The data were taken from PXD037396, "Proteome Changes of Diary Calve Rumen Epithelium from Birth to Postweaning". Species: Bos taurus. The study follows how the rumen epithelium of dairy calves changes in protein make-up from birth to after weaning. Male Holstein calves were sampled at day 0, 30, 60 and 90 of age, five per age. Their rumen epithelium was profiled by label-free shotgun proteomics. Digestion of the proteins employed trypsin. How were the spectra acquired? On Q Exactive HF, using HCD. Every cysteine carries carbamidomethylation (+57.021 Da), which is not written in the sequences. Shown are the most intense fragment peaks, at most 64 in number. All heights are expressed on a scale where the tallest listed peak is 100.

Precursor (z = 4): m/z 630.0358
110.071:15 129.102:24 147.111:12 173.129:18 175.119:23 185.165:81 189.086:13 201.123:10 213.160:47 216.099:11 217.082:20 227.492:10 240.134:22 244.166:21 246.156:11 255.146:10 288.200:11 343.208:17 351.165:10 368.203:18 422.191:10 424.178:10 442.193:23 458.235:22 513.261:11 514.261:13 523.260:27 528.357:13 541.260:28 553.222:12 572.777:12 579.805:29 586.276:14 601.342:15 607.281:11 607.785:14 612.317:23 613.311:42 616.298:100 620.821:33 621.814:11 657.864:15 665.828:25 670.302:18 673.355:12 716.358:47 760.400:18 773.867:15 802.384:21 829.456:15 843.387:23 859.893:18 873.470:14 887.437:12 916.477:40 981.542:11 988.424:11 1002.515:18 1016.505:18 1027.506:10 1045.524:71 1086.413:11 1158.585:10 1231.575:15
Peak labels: 616.298 is y10++, 716.358 is y12++, 541.260 is b5, 523.260 is b5-H2O, 665.828 is y11++, 129.102 is y1-H2O, 442.193 is b4, 240.134 is b2, 244.166 is y2, 802.384 is y14++, 1016.505 is y8, 670.302 is b6, 859.893 is y15++, 773.867 is y13++, 1231.575 is y10, 607.785 is y10-NH3++, 528.357 is y4, 147.111 is y1, 572.777 is y9++, 1086.413 is b10, 424.178 is b4-H2O
Possible identities:
1) [-17.0265]-QKSDVEEDGDTVSQEEDDRKPK | high
Theoretical neutral mass: 2516.1150 Da
Precursor error: -0.4 ppm
Cleavages seen: 15 of 21
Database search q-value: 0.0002